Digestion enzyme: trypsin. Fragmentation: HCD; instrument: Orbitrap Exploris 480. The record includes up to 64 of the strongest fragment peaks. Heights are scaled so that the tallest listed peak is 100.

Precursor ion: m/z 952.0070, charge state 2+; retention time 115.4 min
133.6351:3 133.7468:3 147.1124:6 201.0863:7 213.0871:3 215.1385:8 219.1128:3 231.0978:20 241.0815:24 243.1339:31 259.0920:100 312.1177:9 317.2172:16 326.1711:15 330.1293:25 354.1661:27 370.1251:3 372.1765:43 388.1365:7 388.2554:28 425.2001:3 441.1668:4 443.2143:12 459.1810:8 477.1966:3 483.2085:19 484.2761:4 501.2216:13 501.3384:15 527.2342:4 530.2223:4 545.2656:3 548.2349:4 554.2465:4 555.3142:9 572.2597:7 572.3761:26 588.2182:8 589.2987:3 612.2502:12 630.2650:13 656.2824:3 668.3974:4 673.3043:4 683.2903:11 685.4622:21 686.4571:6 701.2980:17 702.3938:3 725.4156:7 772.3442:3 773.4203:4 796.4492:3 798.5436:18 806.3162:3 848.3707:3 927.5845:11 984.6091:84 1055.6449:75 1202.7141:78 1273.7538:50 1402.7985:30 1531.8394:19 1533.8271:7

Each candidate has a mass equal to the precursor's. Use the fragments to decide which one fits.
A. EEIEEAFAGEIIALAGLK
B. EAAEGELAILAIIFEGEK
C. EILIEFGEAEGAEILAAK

It's A: EEIEEAFAGEIIALAGLK. b and y ions matched: 20 for A, 2 for B and 2 for C.

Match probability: 99%
Assignments:
y_1: 147.11
int(EA): 201.09
int(EI-CO): 215.14
int(AF): 219.11
a_2: 231.10
b_2-H2O: 241.08
int(EI): 243.13
b_2: 259.09
int(EEA-H2O): 312.12
y_3: 317.22
int(EEA): 330.13
b_3-H2O: 354.17
b_3: 372.18
y_4: 388.26
int(IEEA): 443.21
int(EEAF): 477.20
b_4-H2O: 483.21
b_4: 501.22
y_5: 501.34
y_6: 572.38
b_5-H2O: 612.25
b_5: 630.27
a_6: 673.30
b_6-H2O: 683.29
y_7: 685.46
b_6: 701.30
y_8: 798.54
b_7: 848.37
y_9: 927.58
y_10: 984.61
y_11: 1055.64
y_12: 1202.71
y_13: 1273.75
y_14: 1402.80
y_15: 1531.84